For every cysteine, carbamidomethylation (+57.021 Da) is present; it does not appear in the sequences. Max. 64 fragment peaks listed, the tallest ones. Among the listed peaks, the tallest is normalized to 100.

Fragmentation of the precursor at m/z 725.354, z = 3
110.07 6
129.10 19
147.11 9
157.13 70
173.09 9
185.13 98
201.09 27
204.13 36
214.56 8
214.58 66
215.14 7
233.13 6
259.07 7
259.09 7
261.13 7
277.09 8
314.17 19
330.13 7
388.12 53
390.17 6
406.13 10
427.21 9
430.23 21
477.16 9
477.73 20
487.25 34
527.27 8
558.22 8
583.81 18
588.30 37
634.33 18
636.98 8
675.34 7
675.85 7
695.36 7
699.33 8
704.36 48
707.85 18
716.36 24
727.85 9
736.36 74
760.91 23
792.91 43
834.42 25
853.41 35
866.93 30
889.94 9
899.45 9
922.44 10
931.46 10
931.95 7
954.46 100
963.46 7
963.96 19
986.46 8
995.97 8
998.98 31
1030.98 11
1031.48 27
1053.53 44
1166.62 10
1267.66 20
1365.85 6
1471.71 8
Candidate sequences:
- IAEEM[+15.9949]LGM[+15.9949]TLVTHQTGPEGK (very high)
Molecular formula: C91H152N24O33S2
Theoretical neutral mass: 2173.0395 Da
Explained intensity: 80%
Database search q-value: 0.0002
From protein: Succinate--CoA ligase [ADP-forming] subunit beta (sucC, B9L5I6)
Protein positions: 72-91
Neutral mass: 2173.040 Da
Residues whose order the peaks leave open: E4-M5, P17-E18
Peak annotations:
110.07  imm(H)
129.10  y(1)-H2O
147.11  y(1)
157.13  a(2)
173.09  int. AE-CO
185.13  b(2)
201.09  int. AE
204.13  y(2)
215.14  int. TL
233.13  int. M[+15.9949]L-CO
259.07  int. EM[+15.9949]-H2O
259.09  int. EE
261.13  int. M[+15.9949]L
277.09  int. EM[+15.9949]
314.17  b(3)
330.13  int. AEE
388.12  int. EEM[+15.9949]-H2O
390.17  int. EM[+15.9949]L
406.13  int. EEM[+15.9949]
427.21  y(8)++
430.23  y(4)
477.16  int. AEEM[+15.9949]
477.73  y(9)++
487.25  y(5)
527.27  y(10)++
583.81  y(11)++
588.30  y(6)
634.33  y(12)++
675.85  y(13)-CH4SO++
699.33  y(7)-NH3
704.36  y(14)-CH4SO++
707.85  y(13)++
716.36  y(7)
727.85  y(14)-NH3++
736.36  y(14)++
760.91  y(15)-CH4SO++
792.91  y(15)++
853.41  y(8)
954.46  y(9)
986.46  y(18)-H2O++
998.98  y(19)-CH4SO++
1030.98  y(19)++
1053.53  y(10)
1166.62  y(11)
1267.66  y(12)
1471.71  y(14)

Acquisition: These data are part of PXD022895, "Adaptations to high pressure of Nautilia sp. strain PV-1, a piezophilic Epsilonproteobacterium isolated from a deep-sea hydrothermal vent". The origin of the sample is Nautilia sp. PV-1. For digestion, trypsin was used. Acquisition instrument: Q Exactive HF.